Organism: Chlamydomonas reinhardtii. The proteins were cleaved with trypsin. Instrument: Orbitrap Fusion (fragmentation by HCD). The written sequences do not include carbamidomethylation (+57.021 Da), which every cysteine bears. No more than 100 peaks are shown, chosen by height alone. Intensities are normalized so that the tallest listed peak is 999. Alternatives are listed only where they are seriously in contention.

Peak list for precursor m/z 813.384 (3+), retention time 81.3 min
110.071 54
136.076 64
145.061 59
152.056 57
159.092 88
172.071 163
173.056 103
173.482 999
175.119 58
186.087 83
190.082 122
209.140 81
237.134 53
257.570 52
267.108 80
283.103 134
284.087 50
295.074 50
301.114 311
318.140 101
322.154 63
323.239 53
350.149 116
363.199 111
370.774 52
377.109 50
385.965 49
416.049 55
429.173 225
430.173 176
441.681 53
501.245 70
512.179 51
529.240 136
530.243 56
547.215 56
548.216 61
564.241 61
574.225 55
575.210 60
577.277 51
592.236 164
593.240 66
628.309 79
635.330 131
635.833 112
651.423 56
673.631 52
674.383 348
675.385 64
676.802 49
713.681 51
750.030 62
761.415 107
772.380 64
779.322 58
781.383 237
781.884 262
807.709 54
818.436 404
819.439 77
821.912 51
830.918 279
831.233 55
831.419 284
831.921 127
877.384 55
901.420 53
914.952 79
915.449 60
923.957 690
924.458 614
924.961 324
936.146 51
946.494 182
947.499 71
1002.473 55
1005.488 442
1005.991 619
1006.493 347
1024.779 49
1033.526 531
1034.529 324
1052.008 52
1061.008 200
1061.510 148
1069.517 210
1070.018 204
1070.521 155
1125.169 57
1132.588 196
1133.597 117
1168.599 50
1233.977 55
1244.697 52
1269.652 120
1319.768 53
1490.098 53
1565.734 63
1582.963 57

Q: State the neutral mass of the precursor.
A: 2437.130 Da. Working: subtract the proton mass 1.00728 from the m/z, then multiply by 3.

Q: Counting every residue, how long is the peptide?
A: Peptide length = 21 residues.

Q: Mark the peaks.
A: 110.071: imm(H), 136.076: imm(Y), 145.061: a2, 159.092: imm(W), 173.056: b2, 175.119: y1, 186.087: int GQ, 209.140: int HV-CO, 237.134: int HV, 267.108: int EH, 283.103: b3-H2O, 284.087: b3-NH3, 301.114: b3, 322.154: int YW-CO, 350.149: int YW, 363.199: y3, 429.173: b4, 430.173: int YEH, 529.240: int VYEH, 530.243: int VYEH 13C, 564.241: a5, 574.225: b5-H2O, 575.210: b5-NH3, 577.277: int QYWV, 592.236: b5, 593.240: b5 13C, 635.330: y12++, 635.833: y12++ 13C, 674.383: y6, 675.385: y6 13C, 761.415: y7, 772.380: y14-H2O++, 781.383: y14++, 781.884: y14++ 13C, 807.709: parent-NH3+++, 818.436: y8, 819.439: y8 13C, 821.912: y15-H2O++, 830.918: y15++, 831.419: y15++ 13C, 831.921: y15++ 13C2, 877.384: b7, 914.952: y16-H2O++, 915.449: y16-H2O++ 13C, 923.957: y16++, 924.458: y16++ 13C, 924.961: y16++ 13C2, 946.494: y9, 947.499: y9 13C, 1005.488: y17++, 1005.991: y17++ 13C, 1006.493: y17++ 13C2, 1033.526: y10, 1034.529: y10 13C, 1061.008: y18-NH3++, 1061.510: y18-NH3++ 13C, 1069.517: y18++, 1070.018: y18++ 13C, 1070.521: y18++ 13C2, 1132.588: y11, 1133.597: y11 13C, 1269.652: y12

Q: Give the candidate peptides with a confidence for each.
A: DGQQYWVYEHVSQGSPTITSR
Confidence in the match: high
Runners-up: none found

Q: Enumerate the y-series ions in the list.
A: y1, y3, y6, y7, y8, y9, y10, y11, y12, y14, y15, y16, y17 and y18.

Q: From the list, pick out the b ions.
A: b2, b3, b4, b5 and b7.

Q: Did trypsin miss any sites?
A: No.

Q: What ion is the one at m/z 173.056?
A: The ion observed at m/z 173.056 is b2. It represents the first 2 residues (DG), charge 1+.